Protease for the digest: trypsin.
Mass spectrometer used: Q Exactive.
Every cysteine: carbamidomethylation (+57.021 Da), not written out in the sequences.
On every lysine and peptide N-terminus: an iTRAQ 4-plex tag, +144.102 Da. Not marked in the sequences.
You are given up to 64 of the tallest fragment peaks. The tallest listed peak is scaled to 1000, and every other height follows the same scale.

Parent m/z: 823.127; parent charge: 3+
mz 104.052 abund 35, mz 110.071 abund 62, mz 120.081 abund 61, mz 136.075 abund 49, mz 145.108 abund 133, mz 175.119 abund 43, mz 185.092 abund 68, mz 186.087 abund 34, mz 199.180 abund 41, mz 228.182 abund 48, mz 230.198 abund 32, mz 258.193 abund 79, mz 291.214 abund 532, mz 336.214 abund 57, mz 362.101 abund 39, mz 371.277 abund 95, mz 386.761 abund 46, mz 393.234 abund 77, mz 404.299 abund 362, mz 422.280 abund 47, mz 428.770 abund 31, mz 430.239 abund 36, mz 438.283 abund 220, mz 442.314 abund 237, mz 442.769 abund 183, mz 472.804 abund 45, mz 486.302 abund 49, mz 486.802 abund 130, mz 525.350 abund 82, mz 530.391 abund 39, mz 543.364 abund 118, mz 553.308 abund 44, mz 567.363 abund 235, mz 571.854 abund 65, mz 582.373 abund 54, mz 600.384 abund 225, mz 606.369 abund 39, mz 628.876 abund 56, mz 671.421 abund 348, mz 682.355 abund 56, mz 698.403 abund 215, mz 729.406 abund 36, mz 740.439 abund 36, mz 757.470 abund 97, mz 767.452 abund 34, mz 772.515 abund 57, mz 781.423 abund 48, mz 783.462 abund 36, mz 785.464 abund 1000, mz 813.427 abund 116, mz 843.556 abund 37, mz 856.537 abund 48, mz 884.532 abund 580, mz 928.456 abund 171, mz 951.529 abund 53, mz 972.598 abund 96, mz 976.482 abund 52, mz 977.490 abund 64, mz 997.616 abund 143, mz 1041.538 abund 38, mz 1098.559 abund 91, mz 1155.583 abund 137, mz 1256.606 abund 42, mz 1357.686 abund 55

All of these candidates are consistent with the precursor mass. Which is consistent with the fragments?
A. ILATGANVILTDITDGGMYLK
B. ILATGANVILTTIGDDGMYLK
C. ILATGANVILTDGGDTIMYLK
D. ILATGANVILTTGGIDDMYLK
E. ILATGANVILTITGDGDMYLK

It's D: ILATGANVILTTGGIDDMYLK.

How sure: 0.99
Fragment assignments: 291.214 y1, 404.299 y2, 567.363 y3, 698.403 y4, 813.427 y5, 928.456 y6, 1041.538 y7, 1098.559 y8, 1155.583 y9, 1357.686 y11, 258.193 b1, 371.277 b2, 442.314 b3, 543.364 b4, 600.384 b5, 671.421 b6, 785.464 b7, 884.532 b8, 997.616 b9, 525.350 b4-H2O, 582.373 b5-H2O, 767.452 b7-H2O, 230.198 a1, 757.470 a7, 856.537 a8, 186.087 internal AN, 362.101 internal DDM, 104.052 immonium M, 136.075 immonium Y, 145.108 cleaved tag